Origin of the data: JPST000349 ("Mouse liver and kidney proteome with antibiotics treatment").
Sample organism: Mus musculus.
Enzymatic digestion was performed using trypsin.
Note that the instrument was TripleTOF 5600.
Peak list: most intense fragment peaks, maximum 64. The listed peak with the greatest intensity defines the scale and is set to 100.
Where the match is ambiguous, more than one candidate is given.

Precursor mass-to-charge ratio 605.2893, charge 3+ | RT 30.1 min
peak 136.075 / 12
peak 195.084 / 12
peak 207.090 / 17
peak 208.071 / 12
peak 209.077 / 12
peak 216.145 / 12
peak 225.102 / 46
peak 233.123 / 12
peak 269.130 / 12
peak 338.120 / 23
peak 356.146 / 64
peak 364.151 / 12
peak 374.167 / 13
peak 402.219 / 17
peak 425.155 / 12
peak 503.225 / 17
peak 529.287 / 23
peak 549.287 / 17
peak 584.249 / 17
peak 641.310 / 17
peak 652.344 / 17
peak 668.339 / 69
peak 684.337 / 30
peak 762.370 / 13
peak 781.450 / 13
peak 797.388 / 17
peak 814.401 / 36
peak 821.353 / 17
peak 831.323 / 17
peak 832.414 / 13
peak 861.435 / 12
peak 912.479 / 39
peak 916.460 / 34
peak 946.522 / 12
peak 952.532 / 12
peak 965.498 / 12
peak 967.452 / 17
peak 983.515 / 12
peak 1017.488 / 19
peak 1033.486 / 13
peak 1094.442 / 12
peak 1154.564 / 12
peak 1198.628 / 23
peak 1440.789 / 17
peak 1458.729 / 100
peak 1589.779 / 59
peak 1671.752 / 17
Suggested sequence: SHMPYTNAMIHEVQR
Estimated probability: 0.90
Mods: none | Molecular formula: C77H120N24O23S2 | Precursor error: +3.4 ppm | Intensity explained: 46% | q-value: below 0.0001 | From protein: Cytochrome P450 2C54 (Cyp2c54, Q6XVG2) | Location: 343-357
What each peak is:
  668.34 y_5
  781.45 y_6
  912.48 y_7
  983.52 y_8
  549.29 y_9++
  1198.63 y_10
  1458.73 y_12
  1589.78 y_13
  225.10 b_2
  356.15 b_3
  965.50 y_8-H2O
  207.09 b_2-H2O
  136.08 Y immonium